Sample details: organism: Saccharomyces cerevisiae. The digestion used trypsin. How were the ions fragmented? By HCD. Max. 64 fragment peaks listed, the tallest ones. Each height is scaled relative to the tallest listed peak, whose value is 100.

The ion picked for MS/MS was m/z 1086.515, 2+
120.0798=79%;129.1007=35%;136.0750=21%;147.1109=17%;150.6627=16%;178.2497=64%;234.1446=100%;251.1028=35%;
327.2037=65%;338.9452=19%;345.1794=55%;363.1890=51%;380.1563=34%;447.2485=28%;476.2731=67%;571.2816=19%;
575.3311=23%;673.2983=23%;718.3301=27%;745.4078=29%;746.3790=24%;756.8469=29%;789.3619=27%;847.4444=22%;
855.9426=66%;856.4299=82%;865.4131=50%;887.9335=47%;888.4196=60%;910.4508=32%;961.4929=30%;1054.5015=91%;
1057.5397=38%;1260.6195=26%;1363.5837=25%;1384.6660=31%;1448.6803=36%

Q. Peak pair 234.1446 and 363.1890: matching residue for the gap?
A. The two peaks differ by 129.0444; this matches glutamate (E), residue mass 129.0426.

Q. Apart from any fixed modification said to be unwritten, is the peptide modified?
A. Yes, this peptide has oxidation on M13.

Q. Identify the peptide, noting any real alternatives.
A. YSFPTKDEFFTSM(+15.99)VLESK
Match confidence: 99%

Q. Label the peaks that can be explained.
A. imm. F (120.0798) | y1-H2O (129.1007) | imm. Y (136.0750) | y1 (147.1109) | y2 (234.1446) | b2 (251.1028) | internal PTK (327.2037) | y3-H2O (345.1794) | y3 (363.1890) | b3-H2O (380.1563) | y4 (476.2731) | y5 (575.3311) | b11-H2O^2 (673.2983) | y7-CH4SO (745.4078) | y15^2 (887.9335) | y8 (910.4508) | y9 (1057.5397) | y12-CH4SO (1384.6660) | y12 (1448.6803)

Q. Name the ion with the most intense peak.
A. m/z 234.1446: y2, the last 2 residues (SK), charge 1+.

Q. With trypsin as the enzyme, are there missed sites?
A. It contains 1, located after K6.